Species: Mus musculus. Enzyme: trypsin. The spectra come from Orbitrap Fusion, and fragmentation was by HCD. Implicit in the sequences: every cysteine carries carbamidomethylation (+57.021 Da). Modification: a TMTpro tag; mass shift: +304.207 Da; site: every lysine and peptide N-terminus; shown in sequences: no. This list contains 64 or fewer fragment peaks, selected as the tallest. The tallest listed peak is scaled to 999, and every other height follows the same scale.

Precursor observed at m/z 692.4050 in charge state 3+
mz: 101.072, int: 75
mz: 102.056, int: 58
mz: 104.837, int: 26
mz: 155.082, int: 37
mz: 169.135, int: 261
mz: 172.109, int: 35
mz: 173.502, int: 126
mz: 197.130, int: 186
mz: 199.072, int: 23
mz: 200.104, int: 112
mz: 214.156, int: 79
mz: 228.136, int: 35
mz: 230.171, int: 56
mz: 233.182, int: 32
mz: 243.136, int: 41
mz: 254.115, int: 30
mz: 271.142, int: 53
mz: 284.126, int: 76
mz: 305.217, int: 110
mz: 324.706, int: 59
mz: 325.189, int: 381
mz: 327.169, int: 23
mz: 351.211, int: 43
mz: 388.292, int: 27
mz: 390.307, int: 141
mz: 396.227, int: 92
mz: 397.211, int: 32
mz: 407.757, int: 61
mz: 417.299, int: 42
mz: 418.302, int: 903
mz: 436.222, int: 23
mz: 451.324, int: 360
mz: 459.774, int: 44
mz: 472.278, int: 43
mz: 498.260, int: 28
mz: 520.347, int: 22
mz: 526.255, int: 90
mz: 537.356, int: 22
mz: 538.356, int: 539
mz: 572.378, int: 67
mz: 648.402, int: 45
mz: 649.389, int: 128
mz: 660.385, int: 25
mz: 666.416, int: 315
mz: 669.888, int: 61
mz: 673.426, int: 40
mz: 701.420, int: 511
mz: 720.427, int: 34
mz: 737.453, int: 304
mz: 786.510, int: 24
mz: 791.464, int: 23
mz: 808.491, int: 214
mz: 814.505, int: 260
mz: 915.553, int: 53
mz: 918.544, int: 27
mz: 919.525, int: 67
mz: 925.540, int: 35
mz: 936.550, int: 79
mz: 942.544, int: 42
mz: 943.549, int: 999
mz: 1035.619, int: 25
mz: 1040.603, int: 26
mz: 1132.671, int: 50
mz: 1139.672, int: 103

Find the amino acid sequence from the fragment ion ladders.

The 3+ precursor at m/z 692.4050 corresponds to a neutral mass of 2074.193 Da.

With water plus a proton (19.018) as the starting point, the y ladder from the C-terminus reads:
y1 451.324: +432.306 = K(+304.21)
y2 538.356: +87.032 = S
y3 666.416: +128.060 = Q
y4 737.453: +71.037 = A
y5 808.491: +71.038 = A
y6 936.550: +128.059 = Q
y7 1035.619: +99.069 = V
y8 1132.671: +97.052 = P
Last y -> MH+ (whole peptide): 942.53 = an open gap

b series, N-terminal residue first, counted from a proton (1.007):
b1 418.302: +417.295 = L/I with the terminal +304.21
b3 572.378: +154.076 = tentatively G + P, order unknown
b4 701.420: +129.042 = E
b5 814.505: +113.085 = L/I
b6 943.549: +129.044 = E
b7 1040.603: +97.054 = P
b8 1139.672: +99.069 = V

Putting the steps together: L<gap 154.076>ELEPVQAAQSK. This is not a full sequence. Each L may be isoleucine.

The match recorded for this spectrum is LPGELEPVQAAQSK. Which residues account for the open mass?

154.076 = PG (calculated 154.074)
Whole peptide: calculated 2074.192 Da, measured 2074.193.

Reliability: 0.99
Identified fragments:
943.549	b6
418.302	b1
538.356	y2
701.420	b4
325.189	int PVQ
451.324	y1
666.416	y3
737.453	y4
169.135	int PV-CO
814.505	b5
808.491	y5
197.130	int PV
390.307	a1
649.389	y3-NH3
200.104	int QA
305.217	cleaved tag
1139.672	b8
396.227	int PVQA
526.255	int PGELE
936.550	y6
284.126	int PGE
101.072	immonium Q
919.525	y6-NH3
572.378	b3
324.706	y3-H2O 2+
102.056	immonium E
915.553	a6
271.142	int QAA
1132.671	y8
648.402	y3-H2O
459.774	y6-H2O 2+
243.136	int EL
673.426	a4
155.082	int PG
925.540	b6-H2O
228.136	int VQ
172.109	int QA-CO
720.427	y4-NH3
397.211	int PGEL
918.544	y6-H2O
1040.603	b7
1035.619	y7
786.510	a5
791.464	y5-NH3
520.347	y2-H2O